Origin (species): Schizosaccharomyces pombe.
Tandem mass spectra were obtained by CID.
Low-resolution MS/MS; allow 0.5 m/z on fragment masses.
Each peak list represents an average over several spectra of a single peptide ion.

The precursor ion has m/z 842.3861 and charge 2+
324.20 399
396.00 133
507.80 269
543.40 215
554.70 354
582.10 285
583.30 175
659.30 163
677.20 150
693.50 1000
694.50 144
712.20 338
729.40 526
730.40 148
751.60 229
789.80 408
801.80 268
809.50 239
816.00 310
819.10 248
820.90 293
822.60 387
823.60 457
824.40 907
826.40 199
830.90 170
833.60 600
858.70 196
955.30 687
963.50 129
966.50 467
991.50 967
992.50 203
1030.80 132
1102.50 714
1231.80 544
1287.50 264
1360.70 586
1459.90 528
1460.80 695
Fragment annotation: 693.50: y6; 955.30: y8; 1102.50: y9; 1231.80: y10; 1360.70: y11; 1459.90: y12; 324.20: b3; 582.10: b5; 729.40: b6; 991.50: b8; 1287.50: b11; 826.40: b7-H2O; 963.50: a8; 833.60: prec-H2O^2+; 694.50: y6 isotope; 730.40: b6 isotope; 992.50: b8 isotope
Assignment: SHVEEFDFPAQYSK
Confidence in the match: firm
Modifications: none
Monoisotopic mass: 1682.7577 Da
Intensity explained: 52%
Order not shown by the fragments: S1-H2, D7-F8, P9-Q11, Y12-K14